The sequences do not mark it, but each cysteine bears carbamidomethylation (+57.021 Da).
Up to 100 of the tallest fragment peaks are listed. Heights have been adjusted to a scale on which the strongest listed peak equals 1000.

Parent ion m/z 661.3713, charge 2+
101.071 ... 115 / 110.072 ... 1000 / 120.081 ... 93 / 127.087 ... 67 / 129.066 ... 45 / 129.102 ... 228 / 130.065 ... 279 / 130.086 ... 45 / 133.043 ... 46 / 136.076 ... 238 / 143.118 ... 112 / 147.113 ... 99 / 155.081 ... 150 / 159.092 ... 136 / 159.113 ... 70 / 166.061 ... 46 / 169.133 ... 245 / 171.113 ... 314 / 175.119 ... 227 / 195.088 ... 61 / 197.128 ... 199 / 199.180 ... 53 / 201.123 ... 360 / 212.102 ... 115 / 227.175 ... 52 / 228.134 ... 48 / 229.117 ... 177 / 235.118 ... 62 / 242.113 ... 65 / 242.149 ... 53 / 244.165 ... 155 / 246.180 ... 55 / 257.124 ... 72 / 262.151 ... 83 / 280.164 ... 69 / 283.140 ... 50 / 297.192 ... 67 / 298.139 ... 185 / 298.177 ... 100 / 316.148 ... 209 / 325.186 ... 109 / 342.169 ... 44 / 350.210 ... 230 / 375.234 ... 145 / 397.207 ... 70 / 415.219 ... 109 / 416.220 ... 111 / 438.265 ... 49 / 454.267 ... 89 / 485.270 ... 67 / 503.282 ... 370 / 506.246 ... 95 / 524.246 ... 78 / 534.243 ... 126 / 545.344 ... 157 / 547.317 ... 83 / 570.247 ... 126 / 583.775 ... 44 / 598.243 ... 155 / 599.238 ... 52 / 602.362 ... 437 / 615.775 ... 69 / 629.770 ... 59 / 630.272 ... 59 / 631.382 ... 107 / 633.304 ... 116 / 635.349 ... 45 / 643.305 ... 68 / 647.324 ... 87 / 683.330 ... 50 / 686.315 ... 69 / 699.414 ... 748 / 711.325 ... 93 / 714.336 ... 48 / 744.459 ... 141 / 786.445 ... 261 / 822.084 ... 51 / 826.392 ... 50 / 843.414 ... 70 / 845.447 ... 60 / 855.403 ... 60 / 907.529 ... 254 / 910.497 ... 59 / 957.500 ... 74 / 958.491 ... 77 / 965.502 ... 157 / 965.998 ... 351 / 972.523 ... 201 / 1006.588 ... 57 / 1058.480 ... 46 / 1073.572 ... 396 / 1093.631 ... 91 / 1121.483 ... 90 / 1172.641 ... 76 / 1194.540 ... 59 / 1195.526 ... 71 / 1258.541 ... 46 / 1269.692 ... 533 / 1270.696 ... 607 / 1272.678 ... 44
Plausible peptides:
  DLSVYLKPGTTK (near certain, 99%)
PTMs: none
Formula: C60H100N14O19
Monoisotopic mass: 1320.7289 Da
Mass error: -0.7 ppm
Species: Mus musculus
Neutral mass: 1320.728 Da
Annotated peaks: y1-18 = 129.102 | y1-17 = 130.086 | imm Y = 136.076 | y1 = 147.113 | a2 = 201.123 | b2 = 229.117 | b3-18 = 298.139 | b3 = 316.148 | b4-18 = 397.207 | b4 = 415.219 | y8(2+) = 454.267 | y5-18 = 485.270 | y5 = 503.282 | y10(2+) = 547.317 | y6 = 631.382 | y7 = 744.459 | y8 = 907.529 | y9 = 1006.588 | y10 = 1093.631
Apparently also in the isolation window: IGAQM[Oxidation]GHPGSPNAHPVTWSPGGIISR, charge 4, m/z 660.83; its peaks: b2 = 171.113 | y1 = 175.119 | b3 = 242.149 | y2 = 262.151 | y3 = 375.234 | y5 = 545.344 | y6 = 602.362 | y7 = 699.414 | b7 = 711.325 | y8 = 786.445 | y9 = 972.523 | y10 = 1073.572 | y11 = 1172.641 | y12 = 1269.692

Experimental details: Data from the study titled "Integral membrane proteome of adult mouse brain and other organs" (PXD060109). The material is from Mus musculus. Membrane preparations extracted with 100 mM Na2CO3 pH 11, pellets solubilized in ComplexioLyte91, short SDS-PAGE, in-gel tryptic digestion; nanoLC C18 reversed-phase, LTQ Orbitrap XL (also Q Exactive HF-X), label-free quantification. The sample: genotype: wild type; material: spleen; extract: integral membrane fraction (carbonate-extracted); time: adult. The digesting enzyme was trypsin.